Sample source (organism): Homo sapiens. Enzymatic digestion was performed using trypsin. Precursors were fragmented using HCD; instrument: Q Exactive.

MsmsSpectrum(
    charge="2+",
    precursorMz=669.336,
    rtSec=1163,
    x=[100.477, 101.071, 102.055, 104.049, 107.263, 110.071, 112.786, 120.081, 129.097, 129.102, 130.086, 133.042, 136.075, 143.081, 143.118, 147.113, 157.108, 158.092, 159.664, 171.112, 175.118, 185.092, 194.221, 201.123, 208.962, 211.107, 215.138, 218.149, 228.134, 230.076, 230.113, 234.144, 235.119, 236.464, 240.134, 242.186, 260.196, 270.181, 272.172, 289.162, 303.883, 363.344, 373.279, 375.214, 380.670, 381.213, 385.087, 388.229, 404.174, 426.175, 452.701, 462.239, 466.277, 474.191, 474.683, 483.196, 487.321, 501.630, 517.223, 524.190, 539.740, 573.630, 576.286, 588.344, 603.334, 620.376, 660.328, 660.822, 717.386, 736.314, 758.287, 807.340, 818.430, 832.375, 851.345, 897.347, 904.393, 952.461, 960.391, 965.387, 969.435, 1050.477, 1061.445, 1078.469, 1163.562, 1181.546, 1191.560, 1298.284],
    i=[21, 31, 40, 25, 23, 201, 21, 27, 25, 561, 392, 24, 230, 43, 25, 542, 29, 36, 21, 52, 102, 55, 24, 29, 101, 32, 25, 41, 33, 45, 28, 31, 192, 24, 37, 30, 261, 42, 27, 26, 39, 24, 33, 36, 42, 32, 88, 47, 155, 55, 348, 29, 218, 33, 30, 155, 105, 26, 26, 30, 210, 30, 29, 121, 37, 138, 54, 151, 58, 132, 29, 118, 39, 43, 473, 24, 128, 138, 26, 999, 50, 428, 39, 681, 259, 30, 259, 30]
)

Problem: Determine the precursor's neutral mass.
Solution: 1336.657 Da. Working: subtract the proton mass 1.00728 from the m/z, then multiply by 2.

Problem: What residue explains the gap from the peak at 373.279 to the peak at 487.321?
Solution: The difference is 114.042, which corresponds to asparagine (N), residue mass 114.043.

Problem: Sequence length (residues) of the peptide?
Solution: 12 residues.

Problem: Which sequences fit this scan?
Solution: RFASGGC(cam)DNLIK
ID confidence: almost certain

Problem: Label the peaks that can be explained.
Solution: imm(F) = 120.081, y(1)-H2O = 129.102, y(1)-NH3 = 130.086, imm(C(cam)) = 133.042, y(1) = 147.113, internal-NL = 228.134, internal-DN = 230.076, y(2)-H2O = 242.186, y(2) = 260.196, y(3) = 373.279, b(3) = 375.214, b(8)²⁺ = 426.175, b(4) = 462.239, b(9)-H2O²⁺ = 474.191, b(9)-NH3²⁺ = 474.683, b(9)²⁺ = 483.196, y(4) = 487.321, b(10)²⁺ = 539.740, b(6) = 576.286, prec-H2O²⁺ = 660.328, prec-NH3²⁺ = 660.822, b(7) = 736.314, b(8) = 851.345, b(9) = 965.387, a(10) = 1050.477, b(10)-NH3 = 1061.445, b(10) = 1078.469, y(11)-H2O = 1163.562, y(11) = 1181.546, b(11) = 1191.560

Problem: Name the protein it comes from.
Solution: Protein SEC13 homolog (SEC13, P55735), residues 181 to 192.

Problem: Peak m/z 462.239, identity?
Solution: The m/z 462.239 peak is b(4), meaning the first 4 residues (RFAS), charge 1+.